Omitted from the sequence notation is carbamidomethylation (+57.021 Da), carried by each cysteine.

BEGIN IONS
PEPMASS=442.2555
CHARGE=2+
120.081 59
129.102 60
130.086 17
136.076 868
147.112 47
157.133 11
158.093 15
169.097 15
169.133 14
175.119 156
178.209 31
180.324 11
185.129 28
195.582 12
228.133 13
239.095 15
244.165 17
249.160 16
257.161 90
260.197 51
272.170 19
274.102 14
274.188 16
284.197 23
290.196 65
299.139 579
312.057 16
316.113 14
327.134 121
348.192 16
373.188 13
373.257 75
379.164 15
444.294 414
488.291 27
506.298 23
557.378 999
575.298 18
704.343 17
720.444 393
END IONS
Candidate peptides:
* YYLAVVR (0.99)
Modifications: none | Calculated monoisotopic mass: 882.4963 Da | Share of listed intensity explained: 86% | Cleavages seen: 6 of 6 | Order not shown by the fragments: none
Fragment matches: 136.076 is Imm-Y; 157.133 is internal LA-CO; 158.093 is y1-NH3; 175.119 is y1; 185.129 is internal LA; 257.161 is y2-NH3; 274.188 is y2; 284.197 is internal LAV; 299.139 is a2; 327.134 is b2; 348.192 is internal YLA; 373.257 is y3; 444.294 is y4; 557.378 is y5; 720.444 is y6

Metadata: Organisms in this study: Spodoptera frugiperda and Trichoplusia ni. Sample details: strain: High Five; material: cells; extract: tryptic peptides, high pH reversed-phase prefractionated; method: MaxQuant Andromeda peak list, HCD FTMS. The protease here was trypsin. Fragment peaks have been charge-reduced to 1+ wherever their charge could be determined.